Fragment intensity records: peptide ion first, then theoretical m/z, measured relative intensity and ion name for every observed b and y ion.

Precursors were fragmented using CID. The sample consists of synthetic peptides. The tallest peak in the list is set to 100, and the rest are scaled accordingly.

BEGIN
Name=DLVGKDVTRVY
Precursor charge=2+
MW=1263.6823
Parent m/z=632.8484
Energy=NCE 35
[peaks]
    (182.0812,2) y1+
    (229.1183,29) b2+
    (257.1552,1) b5++
    (281.1496,2) y2+
    (319.1870,1) y5++
    (328.1867,12) b3+
    (385.2082,6) b4+
    (414.7267,1) b8++
    (437.2507,12) y3+
    (440.7480,15) y7++
    (469.2587,54) y8++
    (492.7773,34) b9++
    (513.3031,6) b5+
    (518.7929,100) y9++
    (538.2984,28) y4+
    (542.3115,34) b10++
    (575.3350,67) y10++
    (628.3301,1) b6+
    (637.3668,17) y5+
    (727.3985,7) b7+
    (752.3937,100) y6+
    (828.4462,3) b8+
    (880.4887,22) y7+
    (937.5101,87) y8+
    (984.5472,3) b9+
    (1036.5786,12) y9+
    (1083.6157,3) b10+
    (1149.6626,1) y10+
END

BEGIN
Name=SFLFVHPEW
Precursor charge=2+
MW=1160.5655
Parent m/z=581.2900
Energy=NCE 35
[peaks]
    (205.0972,4) y1+
    (235.1077,47) b2+
    (334.1397,1) y2+
    (334.1635,1) y5++
    (348.1918,38) b3+
    (366.1974,1) b6++
    (407.6978,1) y6++
    (431.1925,23) y3+
    (464.2398,24) y7++
    (479.2451,1) b8++
    (495.2602,22) b4+
    (537.7740,2) y8++
    (568.2514,33) y4+
    (594.3286,12) b5+
    (667.3198,54) y5+
    (731.3875,21) b6+
    (814.3882,82) y6+
    (828.4403,1) b7+
    (927.4723,100) y7+
    (957.4828,15) b8+
    (1074.5408,1) y8+
END

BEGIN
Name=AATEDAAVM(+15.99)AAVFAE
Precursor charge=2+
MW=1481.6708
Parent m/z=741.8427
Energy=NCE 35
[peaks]
    (219.0975,16) y2+
    (244.1292,7) b3+
    (366.1660,40) y3+
    (373.1718,12) b4+
    (465.2344,26) y4+
    (488.1987,19) b5+
    (536.2715,21) y5+
    (559.2358,76) b6+
    (607.3086,47) y6+
    (630.2729,36) b7+
    (729.3414,100) b8+
    (754.3440,59) y7+
    (853.4124,39) y8+
    (876.3768,47) b9+
    (924.4495,50) y9+
    (947.4139,20) b10+
    (995.4866,30) y10+
    (1018.4510,42) b11+
    (1110.5135,5) y11+
    (1117.5194,84) b12+
    (1239.5562,14) y12+
    (1264.5878,29) b13+
    (1335.6249,17) b14+
    (1411.6410,1) y14+
END

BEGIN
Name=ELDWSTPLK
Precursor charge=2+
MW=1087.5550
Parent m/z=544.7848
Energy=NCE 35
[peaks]
    (147.1128,1) y1+
    (243.1339,9) b2+
    (260.1969,5) y2+
    (273.1683,2) y5++
    (357.2496,100) y3+
    (358.1609,15) b3+
    (366.2080,7) y6++
    (423.7214,20) y7++
    (458.2973,75) y4+
    (480.2635,7) y8++
    (631.2722,12) b5+
    (731.4086,26) y6+
    (732.3199,10) b6+
    (829.3727,4) b7+
    (846.4356,35) y7+
    (942.4567,6) b8+
    (959.5197,4) y8+
END

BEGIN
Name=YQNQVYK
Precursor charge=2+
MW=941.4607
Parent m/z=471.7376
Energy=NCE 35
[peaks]
    (147.1128,5) y1+
    (292.1292,34) b2+
    (310.1761,16) y2+
    (326.1767,1) y5++
    (390.2060,3) y6++
    (406.1721,2) b3+
    (409.2445,5) y3+
    (534.2307,2) b4+
    (537.3031,5) y4+
    (633.2991,8) b5+
    (651.3461,100) y5+
    (779.4046,12) y6+
    (796.3624,7) b6+
END

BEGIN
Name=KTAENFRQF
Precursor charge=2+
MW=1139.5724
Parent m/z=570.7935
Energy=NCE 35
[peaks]
    (166.0863,1) y1+
    (230.1499,6) b2+
    (272.6399,1) b5++
    (294.1448,3) y2+
    (299.1608,1) y4++
    (301.1870,2) b3+
    (346.1741,1) b6++
    (356.1823,1) y5++
    (420.7036,1) y6++
    (424.2247,4) b7++
    (430.2296,7) b4+
    (450.2459,15) y3+
    (456.2221,2) y7++
    (488.2540,27) b8++
    (506.7460,4) y8++
    (544.2725,5) b5+
    (597.3143,17) y4+
    (691.3409,3) b6+
    (711.3573,49) y5+
    (840.3999,23) y6+
    (847.4421,12) b7+
    (911.4370,75) y7+
    (975.5007,1) b8+
    (1012.4847,100) y8+
END

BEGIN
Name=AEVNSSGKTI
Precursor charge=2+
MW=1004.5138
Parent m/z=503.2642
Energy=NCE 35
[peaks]
    (201.0870,79) b2+
    (233.1496,44) y2+
    (253.1527,1) y5++
    (296.6687,1) y6++
    (300.1554,33) b3+
    (353.6901,1) y7++
    (361.2445,8) y3+
    (387.1931,4) b8++
    (403.2243,45) y8++
    (414.1983,23) b4+
    (418.2660,30) y4+
    (437.7169,52) b9++
    (467.7456,5) y9++
    (505.2980,1) y5+
    (588.2624,12) b6+
    (592.3301,54) y6+
    (645.2839,5) b7+
    (706.3730,100) y7+
    (773.3788,63) b8+
    (805.4414,85) y8+
    (874.4265,81) b9+
    (934.4840,1) y9+
END

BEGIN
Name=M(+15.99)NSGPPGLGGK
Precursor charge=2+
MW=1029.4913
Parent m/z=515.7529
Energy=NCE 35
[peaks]
    (147.1128,1) y1+
    (204.1343,4) y2+
    (216.1343,1) y5++
    (261.1557,26) y3+
    (262.0856,50) b2+
    (264.6606,1) y6++
    (313.1870,4) y7++
    (341.6978,1) y8++
    (349.1176,28) b3+
    (374.2398,3) y4+
    (385.2138,1) y9++
    (406.1391,16) b4+
    (431.2613,15) y5+
    (442.2352,1) y10++
    (503.1919,2) b5+
    (528.3140,11) y6+
    (600.2446,2) b6+
    (625.3668,60) y7+
    (657.2661,2) b7+
    (682.3882,100) y8+
    (769.4203,71) y9+
    (770.3502,34) b8+
    (827.3716,4) b9+
    (883.4632,5) y10+
    (884.3931,5) b10+
END

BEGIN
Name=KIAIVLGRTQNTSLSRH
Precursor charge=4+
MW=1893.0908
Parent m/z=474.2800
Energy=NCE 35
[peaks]
    (156.0768,9) y1+
    (157.1153,4) b3++
    (171.4362,1) y4+++
    (200.1086,3) y3++
    (200.4468,3) y5+++
    (234.1294,1) y6+++
    (242.1863,3) b2+
    (256.6506,17) y4++
    (263.1916,2) b5++
    (272.1437,1) y7+++
    (284.5323,6) b8+++
    (300.1666,13) y5++
    (312.1779,6) y2+
    (313.2234,5) b3+
    (314.8299,1) y8+++
    (319.7336,6) b6++
    (348.2444,1) b7++
    (348.5125,1) y9+++
    (350.6905,8) y6++
    (360.9011,1) b10+++
    (398.9154,8) b11+++
    (399.2099,87) y3+
    (400.5462,18) y10+++
    (407.7119,5) y7++
    (419.5533,3) y11+++
    (426.3075,59) b4+
    (432.5980,55) b12+++
    (457.2480,22) y12+++
    (461.6087,45) b13+++
    (476.8188,1) b9++
    (490.2708,6) y13+++
    (499.3033,2) b14+++
    (512.2939,100) y4+
    (522.2651,5) y9++
    (525.3759,39) b5+
    (527.9655,17) y14+++
    (540.8480,33) b10++
    (551.6445,55) y15+++
    (580.3477,53) b16+++
    (589.3392,86) y16+++
    (597.8695,69) b11++
    (599.3260,90) y5+
    (600.3156,27) y10++
    (628.8264,44) y11++
    (638.4600,5) b6+
    (648.3933,36) b12++
    (685.3684,64) y12++
    (691.9094,35) b13++
    (695.4814,1) b7+
    (700.3737,7) y6+
    (734.9026,33) y13++
    (748.4514,2) b14++
    (791.4446,10) y14++
    (791.9674,10) b15++
    (814.4166,2) y7+
    (826.9632,4) y15++
    (851.5825,1) b8+
    (883.5052,1) y16++
    (942.4752,1) y8+
    (952.6302,1) b9+
    (1080.6888,1) b10+
END

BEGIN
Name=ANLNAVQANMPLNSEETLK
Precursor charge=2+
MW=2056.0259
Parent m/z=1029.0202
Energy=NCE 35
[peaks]
    (299.1714,2) b3+
    (361.2445,6) y3+
    (413.2143,6) b4+
    (484.2514,15) b5+
    (490.2871,10) y4+
    (581.2946,3) y10++
    (583.3198,23) b6+
    (619.3297,7) y5+
    (638.3161,3) y11++
    (706.3618,25) y6+
    (711.3784,17) b7+
    (782.4155,24) b8+
    (787.3981,4) y14++
    (820.4047,30) y7+
    (896.4584,29) b9+
    (933.4888,9) y8+
    (936.4802,19) y17++
    (993.5016,46) y18++
    (1030.5415,3) y9+
    (1124.5518,3) b11+
    (1161.5820,71) y10+
    (1237.6357,8) b12+
    (1275.6249,94) y11+
    (1346.6620,96) y12+
    (1351.6787,11) b13+
    (1438.7107,3) b14+
    (1474.7206,100) y13+
    (1567.7533,4) b15+
    (1573.7891,27) y14+
    (1644.8262,10) y15+
    (1696.7959,4) b16+
    (1758.8690,1) y16+
    (1797.8436,2) b17+
    (1910.9276,3) b18+
END

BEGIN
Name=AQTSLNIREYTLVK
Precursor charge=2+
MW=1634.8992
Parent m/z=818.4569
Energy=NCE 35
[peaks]
    (246.1812,18) y2+
    (301.1506,4) b3+
    (359.2653,12) y3+
    (388.1827,1) b4+
    (460.3130,10) y4+
    (501.2667,3) b5+
    (507.2724,6) b9++
    (511.3057,2) y8++
    (568.3271,1) y9++
    (615.3097,10) b6+
    (623.3763,29) y5+
    (624.8691,15) y10++
    (639.3279,22) b11++
    (668.3852,25) y11++
    (695.8699,21) b12++
    (718.9090,42) y12++
    (728.3937,12) b7+
    (745.4041,11) b13++
    (752.4189,13) y6+
    (782.9383,11) y13++
    (884.4948,19) b8+
    (908.5200,29) y7+
    (1013.5374,43) b9+
    (1021.6041,20) y8+
    (1135.6470,23) y9+
    (1176.6007,28) b10+
    (1248.7311,11) y10+
    (1277.6484,41) b11+
    (1335.7631,20) y11+
    (1390.7325,78) b12+
    (1436.8108,13) y12+
    (1489.8009,100) b13+
END